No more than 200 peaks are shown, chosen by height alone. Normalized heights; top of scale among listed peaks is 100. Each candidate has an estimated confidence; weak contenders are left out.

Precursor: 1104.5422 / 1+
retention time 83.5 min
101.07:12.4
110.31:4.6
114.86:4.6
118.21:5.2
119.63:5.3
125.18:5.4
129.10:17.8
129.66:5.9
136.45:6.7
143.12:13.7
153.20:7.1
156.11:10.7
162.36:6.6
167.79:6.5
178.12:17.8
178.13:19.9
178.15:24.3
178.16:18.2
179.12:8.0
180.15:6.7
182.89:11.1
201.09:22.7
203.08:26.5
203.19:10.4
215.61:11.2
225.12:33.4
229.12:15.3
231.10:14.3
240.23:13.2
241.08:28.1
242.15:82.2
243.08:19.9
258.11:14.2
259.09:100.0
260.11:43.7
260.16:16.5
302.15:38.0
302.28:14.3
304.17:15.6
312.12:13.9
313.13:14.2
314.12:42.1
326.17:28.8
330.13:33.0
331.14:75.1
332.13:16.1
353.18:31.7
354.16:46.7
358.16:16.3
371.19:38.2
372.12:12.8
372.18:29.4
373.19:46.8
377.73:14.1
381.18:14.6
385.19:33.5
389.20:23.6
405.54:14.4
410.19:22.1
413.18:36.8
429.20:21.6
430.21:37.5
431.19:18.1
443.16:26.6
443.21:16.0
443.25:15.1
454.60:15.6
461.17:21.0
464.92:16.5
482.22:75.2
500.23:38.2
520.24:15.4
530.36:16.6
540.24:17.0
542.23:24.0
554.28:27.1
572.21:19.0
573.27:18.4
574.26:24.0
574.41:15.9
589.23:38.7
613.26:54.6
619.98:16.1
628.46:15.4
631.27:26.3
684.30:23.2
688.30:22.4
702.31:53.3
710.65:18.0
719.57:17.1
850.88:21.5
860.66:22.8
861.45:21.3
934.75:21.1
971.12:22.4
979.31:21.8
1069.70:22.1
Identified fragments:
- 304.17: y(2)
- 259.09: b(2)
- 372.18: b(3)
- 500.23: b(4)
- 631.27: b(5)
- 702.31: b(6)
- 482.22: b(4)-H2O
- 613.26: b(5)-H2O
- 684.30: b(6)-H2O
- 231.10: a(2)
- 101.07: imm Q
ID: EEIQMAVVW
Chance of being right: 99%
Alternatives: none
PTMs: none; Chemical formula: C50H77N11O15S; Bond coverage: 6 of 8; Source protein: Nucleolus and neural progenitor protein (NEPRO, Q6NW34); Position in protein: 372-380; Organism: Homo sapiens

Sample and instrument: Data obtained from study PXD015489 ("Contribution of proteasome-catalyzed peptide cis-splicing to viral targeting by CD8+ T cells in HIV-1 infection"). Organism of origin: Homo sapiens. Cells lysed, HLA-I complexes immunoprecipitated with W6/32, peptides acid-eluted, RP-HPLC fractionated (odd/even pools without beta2-microglobulin), label-free LC-MS/MS on Orbitrap Fusion Lumos with de novo sequencing. Conditions of this sample: strain: C8166; material: T cell line cells; treatment: uninfected; extract: HLA class I-bound peptides (W6/32 immunoprecipitation). Peptides analyzed as is, no protease digest. The data come from Orbitrap Fusion Lumos.